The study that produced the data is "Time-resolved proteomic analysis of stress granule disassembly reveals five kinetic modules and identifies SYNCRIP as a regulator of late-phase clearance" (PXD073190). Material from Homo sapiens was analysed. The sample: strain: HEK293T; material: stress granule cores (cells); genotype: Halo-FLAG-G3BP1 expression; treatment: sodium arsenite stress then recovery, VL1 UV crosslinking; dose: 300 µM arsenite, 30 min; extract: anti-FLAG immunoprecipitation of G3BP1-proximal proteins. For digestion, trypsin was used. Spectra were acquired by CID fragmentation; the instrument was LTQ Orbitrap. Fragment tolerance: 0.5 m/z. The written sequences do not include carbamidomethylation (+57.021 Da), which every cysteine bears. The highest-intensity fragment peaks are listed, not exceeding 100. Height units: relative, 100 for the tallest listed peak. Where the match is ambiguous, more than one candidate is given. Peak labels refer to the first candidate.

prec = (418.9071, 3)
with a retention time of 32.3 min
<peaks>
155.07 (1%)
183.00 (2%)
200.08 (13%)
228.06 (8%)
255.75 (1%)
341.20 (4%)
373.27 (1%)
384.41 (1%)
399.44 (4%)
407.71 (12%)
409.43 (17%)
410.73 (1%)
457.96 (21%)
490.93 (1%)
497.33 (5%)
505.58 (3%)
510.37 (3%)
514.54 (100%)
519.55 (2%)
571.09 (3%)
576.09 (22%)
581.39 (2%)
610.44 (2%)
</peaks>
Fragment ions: none made
Matches: not identified
Precursor neutral mass: 1253.699 Da